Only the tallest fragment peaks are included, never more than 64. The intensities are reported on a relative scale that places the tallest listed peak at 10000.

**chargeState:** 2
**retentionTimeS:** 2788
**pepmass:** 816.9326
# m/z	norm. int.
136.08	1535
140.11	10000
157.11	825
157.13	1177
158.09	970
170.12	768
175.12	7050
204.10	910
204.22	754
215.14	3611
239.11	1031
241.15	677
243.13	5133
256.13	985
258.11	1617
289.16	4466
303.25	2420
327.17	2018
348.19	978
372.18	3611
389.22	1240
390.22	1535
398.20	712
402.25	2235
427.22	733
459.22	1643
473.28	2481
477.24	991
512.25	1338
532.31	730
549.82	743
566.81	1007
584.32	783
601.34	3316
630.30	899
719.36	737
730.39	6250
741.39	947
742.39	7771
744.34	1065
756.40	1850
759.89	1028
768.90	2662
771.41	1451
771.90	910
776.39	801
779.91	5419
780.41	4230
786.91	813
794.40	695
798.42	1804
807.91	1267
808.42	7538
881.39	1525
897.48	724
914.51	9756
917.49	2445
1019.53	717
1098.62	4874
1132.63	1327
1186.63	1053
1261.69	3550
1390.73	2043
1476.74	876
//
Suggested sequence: LEEYK(+56.03)K(+56.03)EQAINR
Confidence: 0.90
Other candidates: none
Theoretical neutral mass: 1631.8519 Da | Error: -0.8 ppm | Explained intensity: 53% | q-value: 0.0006 | Species: Homo sapiens | Neutral mass: 1631.851 Da | Residues whose order the peaks leave open: L1-E2
Peak labels: 914.51 = y(7), 808.42 = prec-17^2, 175.12 = y(1), 730.39 = y(6), 243.13 = b(2), 1098.62 = y(8), 289.16 = y(2), 215.14 = a(2), 372.18 = b(3), 1261.69 = y(9), 601.34 = y(5), 473.28 = y(4), 402.25 = y(3), 1390.73 = y(10), 459.22 = int EYK(+56.03)-18, 258.11 = int EQ, 136.08 = Y immonium, 477.24 = int EYK(+56.03), 348.19 = int YK(+56.03), 158.09 = y(1)-17, 157.11 = y(1)-18, 584.32 = y(5)-17, 549.82 = y(8)^2, 719.36 = b(5), 532.31 = int YK(+56.03)K(+56.03), 897.48 = y(7)-17

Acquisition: The material is from Homo sapiens. The proteins had been digested by trypsin. The spectra come from Q Exactive HF, and fragmentation was by HCD.